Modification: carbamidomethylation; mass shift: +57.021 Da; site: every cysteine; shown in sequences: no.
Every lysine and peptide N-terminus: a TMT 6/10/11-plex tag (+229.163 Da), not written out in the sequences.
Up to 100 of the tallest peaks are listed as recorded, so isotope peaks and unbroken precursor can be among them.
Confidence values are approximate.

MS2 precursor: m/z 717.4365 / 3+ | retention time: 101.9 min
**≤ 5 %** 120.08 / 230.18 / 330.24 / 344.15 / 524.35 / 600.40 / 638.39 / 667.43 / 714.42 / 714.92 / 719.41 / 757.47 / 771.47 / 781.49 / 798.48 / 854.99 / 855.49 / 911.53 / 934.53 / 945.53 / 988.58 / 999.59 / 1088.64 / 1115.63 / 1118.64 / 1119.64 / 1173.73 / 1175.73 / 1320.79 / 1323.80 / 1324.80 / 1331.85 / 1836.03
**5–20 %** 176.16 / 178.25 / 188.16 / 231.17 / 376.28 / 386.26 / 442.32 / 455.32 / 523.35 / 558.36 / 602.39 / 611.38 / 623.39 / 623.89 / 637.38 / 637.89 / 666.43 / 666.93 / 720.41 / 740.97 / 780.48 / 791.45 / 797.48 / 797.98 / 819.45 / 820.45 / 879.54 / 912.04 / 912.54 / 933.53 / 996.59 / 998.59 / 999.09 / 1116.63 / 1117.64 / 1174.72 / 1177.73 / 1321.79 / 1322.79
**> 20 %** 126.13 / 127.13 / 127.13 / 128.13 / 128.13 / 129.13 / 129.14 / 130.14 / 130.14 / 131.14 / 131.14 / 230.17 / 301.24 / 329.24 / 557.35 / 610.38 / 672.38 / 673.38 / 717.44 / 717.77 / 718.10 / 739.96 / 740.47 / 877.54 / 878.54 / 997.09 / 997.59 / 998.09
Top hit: VIDDFPKPGISFK
Confidence: very high
Mods: only the fixed ones; Share of listed intensity explained: 82%; Backbone bonds with an ion: 11 of 12; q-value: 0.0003; From protein: Adenine phosphoribosyltransferase (apt, B8FQU0); Position in protein: 9-21; Stretches of unproven order: P6-K7
Peak labels:
- 376.28: y1
- 523.35: y2
- 610.38: y3
- 780.48: y5
- 877.54: y6
- 1331.85: y8
- 666.43: y8^2+
- 739.96: y9^2+
- 797.48: y10^2+
- 854.99: y11^2+
- 911.53: y12^2+
- 329.24: b1
- 442.32: b2
- 557.35: b3
- 672.38: b4
- 819.45: b5
- 637.38: b7^2+
- 714.42: b9^2+
- 301.24: a1
- 791.45: a5
- 717.44: prec^3+
- 344.15: int IDD
- 455.32: int PK
- 602.39: int FPK
- 120.08: immonium F
- 230.17: cleaved tag
- 126.13: tag reporter
- 127.13: tag reporter
- 127.13: tag reporter
- 128.13: tag reporter
- 128.13: tag reporter
- 129.13: tag reporter
- 129.14: tag reporter
- 130.14: tag reporter
- 130.14: tag reporter
- 131.14: tag reporter
- 131.14: tag reporter
- 231.17: cleaved tag isotope
- 330.24: b1 isotope
- 524.35: y2 isotope
- 558.36: b3 isotope
- 611.38: y3 isotope
- 637.89: b7^2+ isotope
- 638.39: b7^2+ 2nd isotope
- 666.93: y8^2+ isotope
- 667.43: y8^2+ 2nd isotope
- 673.38: b4 isotope
- 714.92: b9^2+ isotope
- 717.77: prec^3+ isotope
- 718.10: prec^3+ 2nd isotope
- 740.47: y9^2+ isotope
- 740.97: y9^2+ 2nd isotope
- 781.49: y5 isotope
- 797.98: y10^2+ isotope
- 798.48: y10^2+ 2nd isotope
- 820.45: b5 isotope
- 855.49: y11^2+ isotope
- 878.54: y6 isotope
- 879.54: y6 2nd isotope
- 912.04: y12^2+ isotope
- 912.54: y12^2+ 2nd isotope

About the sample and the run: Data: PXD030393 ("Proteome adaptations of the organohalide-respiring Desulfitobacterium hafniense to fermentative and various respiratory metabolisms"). The sample under study is from Desulfitobacterium hafniense DCB-2. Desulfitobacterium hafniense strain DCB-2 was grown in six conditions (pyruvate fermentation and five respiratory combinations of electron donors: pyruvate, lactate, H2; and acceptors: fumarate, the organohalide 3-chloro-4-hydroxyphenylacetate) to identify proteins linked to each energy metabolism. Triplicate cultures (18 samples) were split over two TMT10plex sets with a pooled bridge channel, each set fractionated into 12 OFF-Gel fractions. Recorded for this sample: strain: DCB-2; material: cells; extract: OFF-Gel peptide fraction; fraction: 05. The digestion used trypsin. The measurements used Orbitrap Fusion Lumos as the mass spectrometer and HCD for fragmentation.